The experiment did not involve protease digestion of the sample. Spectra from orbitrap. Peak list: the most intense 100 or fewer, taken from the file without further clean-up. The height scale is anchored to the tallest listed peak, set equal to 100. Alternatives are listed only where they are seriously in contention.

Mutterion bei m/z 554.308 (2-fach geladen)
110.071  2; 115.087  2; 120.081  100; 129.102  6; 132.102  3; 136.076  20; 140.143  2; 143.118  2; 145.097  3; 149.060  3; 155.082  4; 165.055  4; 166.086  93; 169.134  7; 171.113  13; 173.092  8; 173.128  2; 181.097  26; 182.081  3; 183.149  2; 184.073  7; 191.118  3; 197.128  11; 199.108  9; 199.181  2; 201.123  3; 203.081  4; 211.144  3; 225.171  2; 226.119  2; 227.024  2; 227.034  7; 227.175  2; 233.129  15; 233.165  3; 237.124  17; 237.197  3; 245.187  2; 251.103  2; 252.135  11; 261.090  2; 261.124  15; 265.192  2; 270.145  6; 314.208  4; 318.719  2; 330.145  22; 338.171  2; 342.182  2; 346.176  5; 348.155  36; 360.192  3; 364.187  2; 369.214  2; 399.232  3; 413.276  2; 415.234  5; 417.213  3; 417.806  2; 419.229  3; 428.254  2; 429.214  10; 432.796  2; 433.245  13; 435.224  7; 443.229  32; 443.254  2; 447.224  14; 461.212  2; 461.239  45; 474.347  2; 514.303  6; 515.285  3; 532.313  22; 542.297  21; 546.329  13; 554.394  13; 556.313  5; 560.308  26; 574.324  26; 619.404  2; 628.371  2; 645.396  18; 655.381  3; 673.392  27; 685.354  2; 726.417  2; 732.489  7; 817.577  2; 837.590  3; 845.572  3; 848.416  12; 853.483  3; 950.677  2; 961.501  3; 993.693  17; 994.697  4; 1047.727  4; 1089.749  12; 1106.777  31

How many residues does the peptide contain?
The peptide is 10 residues long.

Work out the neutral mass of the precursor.
Computed: 1106.601 Da. Method: (m/z − 1.00728) × 2.

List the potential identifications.
VPYSLIPTAF
Conf.: very strong

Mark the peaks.
120.081 [imm. F], 166.086 [y(1)], 461.239 [internal PYSL], 348.155 [internal PYS], 673.392 [b(6)], 574.324 [internal PYSLI], 560.308 [b(5)], 330.145 [internal PYS-H2O], 532.313 [a(5)], 542.297 [b(5)-H2O], 136.076 [imm. Y], 645.396 [a(6)], 237.124 [y(2)], 447.224 [b(4)], 197.128 [b(2)], 252.135 [internal PTA-H2O], 429.214 [b(4)-H2O], 435.224 [y(4)], 169.134 [a(2)], 270.145 [internal PTA], 346.176 [internal YSL-H2O], 314.208 [internal SLI], 417.213 [y(4)-H2O], 655.381 [b(6)-H2O], 360.192 [b(3)], 853.483 [b(8)-H2O], 419.229 [a(4)], 338.171 [y(3)], 364.187 [internal YSL], 342.182 [b(3)-H2O]

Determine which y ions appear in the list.
y1, y2, y3 and y4.

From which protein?
Ectoderm-neural cortex protein 1 (ENC1, O14682), residues 571 to 580; number of other genes with the same peptide: 1.

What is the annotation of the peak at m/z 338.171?
Ion: y(3). m/z: 338.171. Corresponds to the last 3 residues (TAF), charge 1+.

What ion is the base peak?
m/z 120.081: imm. F, the immonium ion of phenylalanine.